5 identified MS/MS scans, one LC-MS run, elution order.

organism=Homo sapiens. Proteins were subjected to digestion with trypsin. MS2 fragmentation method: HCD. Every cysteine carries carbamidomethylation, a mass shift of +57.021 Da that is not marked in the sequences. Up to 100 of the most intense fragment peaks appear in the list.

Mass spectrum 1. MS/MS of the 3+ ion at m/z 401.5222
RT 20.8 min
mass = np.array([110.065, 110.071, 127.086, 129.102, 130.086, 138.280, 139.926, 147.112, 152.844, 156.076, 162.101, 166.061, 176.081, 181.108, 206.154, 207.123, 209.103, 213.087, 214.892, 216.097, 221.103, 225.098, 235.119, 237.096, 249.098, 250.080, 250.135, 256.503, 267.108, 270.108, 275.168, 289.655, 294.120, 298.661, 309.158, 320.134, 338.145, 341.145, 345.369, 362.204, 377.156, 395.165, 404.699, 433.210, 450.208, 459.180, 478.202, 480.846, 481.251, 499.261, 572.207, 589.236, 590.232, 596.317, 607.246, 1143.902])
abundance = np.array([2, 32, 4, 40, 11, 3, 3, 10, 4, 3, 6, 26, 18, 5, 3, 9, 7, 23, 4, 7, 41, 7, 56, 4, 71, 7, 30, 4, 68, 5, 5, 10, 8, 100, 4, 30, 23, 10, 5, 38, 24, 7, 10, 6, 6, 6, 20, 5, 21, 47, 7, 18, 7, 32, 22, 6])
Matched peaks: 147.112 -> y1 +K | 275.168 -> y2 +Q | 362.204 -> y3 +S | 499.261 -> y4 +H | 250.135 -> y4 2+ | 596.317 -> y5 +P | 298.661 -> y5 2+ | 404.699 -> y7 2+ +PD | 433.210 -> y8 2+ +G | 267.108 -> b2 +EH | 338.145 -> b3 +A | 395.165 -> b4 +G | 607.246 -> b6 +PD | 129.102 -> y1-H2O | 130.086 -> y1-NH3 | 481.251 -> y4-H2O | 289.655 -> y5-H2O 2+ | 249.098 -> b2-H2O | 320.134 -> b3-H2O | 377.156 -> b4-H2O | 589.236 -> b6-H2O | 181.108 -> internal HA-CO | 207.123 -> internal PH-CO | 209.103 -> internal HA | 213.087 -> internal PD | 216.097 -> internal SQ | 225.098 -> internal HS | 235.119 -> internal PH | 270.108 -> internal GPD | 341.145 -> internal AGPD | 450.208 -> internal PHSQ | 110.071 -> immonium H
Best hit: EHAGPDPHSQK
Chance of being right: 99%
Not ruled out: none
Elemental formula: C50H75N17O18; Error: -2.3 ppm; Bond coverage: 8 of 10; Source protein: Zinc finger protein 488 (ZNF488, Q96MN9); Location: 301-311

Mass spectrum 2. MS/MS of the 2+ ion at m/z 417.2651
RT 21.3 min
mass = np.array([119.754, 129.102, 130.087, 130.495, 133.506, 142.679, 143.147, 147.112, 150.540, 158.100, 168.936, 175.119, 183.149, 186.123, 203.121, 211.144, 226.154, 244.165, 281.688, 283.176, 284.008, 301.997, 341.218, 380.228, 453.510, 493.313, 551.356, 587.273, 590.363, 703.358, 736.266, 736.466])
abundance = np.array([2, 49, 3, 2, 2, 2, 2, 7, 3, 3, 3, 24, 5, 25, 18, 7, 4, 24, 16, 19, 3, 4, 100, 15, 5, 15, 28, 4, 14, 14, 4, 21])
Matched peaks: 147.112 -> y1 +K | 244.165 -> y2 +P | 341.218 -> y3 +P | 551.356 -> y5 +PL | 736.466 -> y7 +GK | 283.176 -> b3 +PGK | 380.228 -> b4 +P | 493.313 -> b5 +L | 590.363 -> b6 +P | 129.102 -> y1-H2O | 130.087 -> y1-NH3 | 226.154 -> y2-H2O | 183.149 -> internal PL-CO | 186.123 -> internal GK | 211.144 -> internal PL
Best hit: PGKPLPPK
Chance of being right: 99%
Not ruled out: none
Elemental formula: C40H68N10O9; Error: -1.7 ppm; Bond coverage: 6 of 7; Source protein: Zinc finger protein 488 (ZNF488, Q96MN9); Location: 85-92

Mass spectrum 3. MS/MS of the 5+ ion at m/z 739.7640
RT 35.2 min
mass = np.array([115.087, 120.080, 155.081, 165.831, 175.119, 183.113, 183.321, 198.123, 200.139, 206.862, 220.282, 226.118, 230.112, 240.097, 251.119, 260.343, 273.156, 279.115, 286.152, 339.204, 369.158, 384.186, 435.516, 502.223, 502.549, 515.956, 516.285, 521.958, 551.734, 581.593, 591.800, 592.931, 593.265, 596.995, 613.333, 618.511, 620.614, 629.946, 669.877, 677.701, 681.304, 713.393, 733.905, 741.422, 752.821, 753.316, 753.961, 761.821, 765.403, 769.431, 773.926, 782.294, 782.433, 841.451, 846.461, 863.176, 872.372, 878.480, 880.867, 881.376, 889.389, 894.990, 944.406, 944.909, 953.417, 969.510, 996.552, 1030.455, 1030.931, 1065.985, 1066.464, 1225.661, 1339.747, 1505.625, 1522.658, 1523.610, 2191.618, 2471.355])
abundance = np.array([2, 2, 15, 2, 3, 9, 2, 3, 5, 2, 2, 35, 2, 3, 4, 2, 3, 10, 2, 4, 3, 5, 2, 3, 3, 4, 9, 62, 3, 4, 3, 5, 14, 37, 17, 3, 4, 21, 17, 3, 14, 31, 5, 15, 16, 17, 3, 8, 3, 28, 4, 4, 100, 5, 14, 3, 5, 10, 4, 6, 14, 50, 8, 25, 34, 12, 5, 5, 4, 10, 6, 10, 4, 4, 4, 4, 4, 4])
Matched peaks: 769.431 -> y8 | 996.552 -> y10 +NI | 1225.661 -> y12 +TQ | 613.333 -> y12 2+ | 669.877 -> y13 2+ +L | 733.905 -> y14 2+ +Q | 782.433 -> y15 2+ +P | 521.958 -> y15 3+ | 846.461 -> y17 2+ +GA | 894.990 -> y18 2+ +P | 596.995 -> y18 3+ | 1522.658 -> b13 | 761.821 -> b13 2+ | 889.389 -> b16 2+ +PTG | 593.265 -> b16 3+ | 953.417 -> b17 2+ +Q | 1030.455 -> b19 2+ +PG | 1065.985 -> b20 2+ +A | 273.156 -> y3-H2O | 773.926 -> y15-NH3 2+ | 1505.625 -> b13-NH3 | 752.821 -> b13-H2O 2+ | 753.316 -> b13-NH3 2+ | 880.867 -> b16-NH3 2+ | 944.406 -> b17-H2O 2+ | 944.909 -> b17-NH3 2+ | 200.139 -> a2 | 155.081 -> internal PG | 198.123 -> internal QP-CO | 226.118 -> internal QP | 230.112 -> internal TQ | 286.152 -> internal ER | 339.204 -> internal PQL | 384.186 -> internal PTGQ | 881.376 -> b16-NH3 2+ M+1
Best hit: QVDAQAQEREHDDPTGQPGAPQLTQNIPRGPAGSK isolated at M+1
Chance of being right: 90%
Not ruled out: none
Elemental formula: C153H245N51O56; Bond coverage: 11 of 34; Source protein: Zinc finger protein 488 (ZNF488, Q96MN9); Location: 112-146

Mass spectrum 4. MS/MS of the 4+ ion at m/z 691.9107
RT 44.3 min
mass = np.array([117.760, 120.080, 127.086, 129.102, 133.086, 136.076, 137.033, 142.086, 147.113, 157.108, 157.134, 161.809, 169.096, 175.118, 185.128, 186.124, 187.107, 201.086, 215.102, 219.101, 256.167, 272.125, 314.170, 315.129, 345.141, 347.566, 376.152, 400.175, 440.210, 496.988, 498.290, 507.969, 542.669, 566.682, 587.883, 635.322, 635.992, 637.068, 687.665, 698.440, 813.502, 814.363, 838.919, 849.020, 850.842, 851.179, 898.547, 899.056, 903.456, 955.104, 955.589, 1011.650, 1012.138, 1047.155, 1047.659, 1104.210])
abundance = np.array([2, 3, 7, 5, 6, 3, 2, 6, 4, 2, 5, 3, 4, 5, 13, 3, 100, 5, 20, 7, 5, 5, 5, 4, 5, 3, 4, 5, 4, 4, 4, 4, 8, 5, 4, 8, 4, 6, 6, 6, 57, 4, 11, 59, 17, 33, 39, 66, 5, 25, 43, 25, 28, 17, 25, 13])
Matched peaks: 175.118 -> y1 +R | 813.502 -> y15 2+ | 542.669 -> y15 3+ | 849.020 -> y16 2+ +A | 898.547 -> y17 2+ +V | 955.104 -> y18 2+ +L | 637.068 -> y18 3+ | 1047.155 -> y20 2+ +AL | 698.440 -> y20 3+ | 850.842 -> y25 3+ | 215.102 -> b2 +DV | 272.125 -> b3 +G | 157.108 -> y1-H2O | 187.107 -> a2 | 157.134 -> internal LA-CO | 169.096 -> internal AP | 185.128 -> internal LA | 186.124 -> internal GK | 201.086 -> internal AE | 314.170 -> internal AEL | 345.141 -> internal GSAE | 851.179 -> y25 3+ M+1 | 899.056 -> y17 2+ M+1 | 1047.659 -> y20 2+ M+1
Best hit: DVGSAELALLVAPGKPRPGKPLPPKTR
Chance of being right: 90%
Not ruled out: none
Elemental formula: C125H214N36O34; Error: +0.5 ppm; Bond coverage: 8 of 26; Source protein: Zinc finger protein 488 (ZNF488, Q96MN9); Location: 68-94

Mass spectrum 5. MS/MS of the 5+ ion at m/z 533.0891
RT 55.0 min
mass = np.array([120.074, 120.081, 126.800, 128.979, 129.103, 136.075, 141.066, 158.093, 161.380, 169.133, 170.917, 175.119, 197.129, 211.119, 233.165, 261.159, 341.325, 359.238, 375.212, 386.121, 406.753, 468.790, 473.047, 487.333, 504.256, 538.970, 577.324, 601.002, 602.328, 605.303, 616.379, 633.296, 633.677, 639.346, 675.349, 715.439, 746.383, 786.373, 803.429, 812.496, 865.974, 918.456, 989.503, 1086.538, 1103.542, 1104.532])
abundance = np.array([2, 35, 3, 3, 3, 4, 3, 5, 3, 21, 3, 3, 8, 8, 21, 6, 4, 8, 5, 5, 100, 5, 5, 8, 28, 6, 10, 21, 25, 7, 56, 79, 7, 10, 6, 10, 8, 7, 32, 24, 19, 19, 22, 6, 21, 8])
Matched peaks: 175.119 -> y1 +R | 359.238 -> y3 +AL | 487.333 -> y4 +K | 616.379 -> y5 +E | 715.439 -> y6 +V | 812.496 -> y7 +P | 406.753 -> y7 2+ | 577.324 -> y15 3+ | 601.002 -> y16 3+ +A | 375.212 -> b3 +ARF | 504.256 -> b4 +E | 633.296 -> b5 +E | 746.383 -> b6 +L | 158.093 -> y1-NH3 | 211.119 -> b2-NH3 | 605.303 -> a5 | 169.133 -> internal PV-CO | 197.129 -> internal PV | 233.165 -> internal LF-CO | 261.159 -> internal LF | 120.081 -> immonium F
Best hit: ARFEELNADLFRGTLDPVEKALR isolated at M+1
Chance of being right: 90%
Not ruled out: none
Elemental formula: C118H190N34O36; Bond coverage: 12 of 22; Source protein: Heat shock cognate 71 kDa protein (HSPA8, P11142); Location: 300-322